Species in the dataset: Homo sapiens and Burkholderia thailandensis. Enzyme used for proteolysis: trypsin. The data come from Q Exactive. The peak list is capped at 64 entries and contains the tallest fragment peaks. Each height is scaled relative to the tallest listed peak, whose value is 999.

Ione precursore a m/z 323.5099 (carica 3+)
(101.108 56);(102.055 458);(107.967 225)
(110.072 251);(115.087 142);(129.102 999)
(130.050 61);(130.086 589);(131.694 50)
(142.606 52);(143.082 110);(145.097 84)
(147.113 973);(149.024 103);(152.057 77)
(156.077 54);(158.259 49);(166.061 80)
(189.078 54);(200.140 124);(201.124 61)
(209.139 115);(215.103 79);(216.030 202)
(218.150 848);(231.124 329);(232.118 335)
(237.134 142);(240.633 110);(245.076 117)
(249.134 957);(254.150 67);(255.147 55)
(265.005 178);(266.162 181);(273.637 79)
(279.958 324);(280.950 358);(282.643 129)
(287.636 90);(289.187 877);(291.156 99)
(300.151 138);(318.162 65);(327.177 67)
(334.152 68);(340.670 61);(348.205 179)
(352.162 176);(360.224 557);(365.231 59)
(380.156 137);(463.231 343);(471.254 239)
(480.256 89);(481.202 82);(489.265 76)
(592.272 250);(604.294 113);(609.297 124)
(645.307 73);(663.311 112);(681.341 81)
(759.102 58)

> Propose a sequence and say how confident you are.
KHVDEAAAK
How sure: secure

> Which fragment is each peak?
147.113,y1
218.150,y2
289.187,y3
145.097,y3++
360.224,y4
489.265,y5
604.294,y6
266.162,b2
365.231,b3
480.256,b4
240.633,b4++
609.297,b5
340.670,b6++
129.102,y1-H2O
130.086,y1-NH3
200.140,y2-H2O
201.124,y2-NH3
471.254,y5-H2O
249.134,b2-NH3
348.205,b3-NH3
463.231,b4-NH3
232.118,b4-NH3++
592.272,b5-NH3
663.311,b6-NH3
101.108,a1
115.087,internal AA-CO
143.082,internal AA
209.139,internal HV-CO
215.103,internal VD
237.134,internal HV
245.076,internal DE
352.162,internal HVD
481.202,internal HVDE
102.055,imm. E
110.072,imm. H

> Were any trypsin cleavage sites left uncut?
Missed cleavage count: 1; located after K1.

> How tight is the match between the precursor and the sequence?
Against the calculated m/z of 323.5102, the error is -0.8 ppm.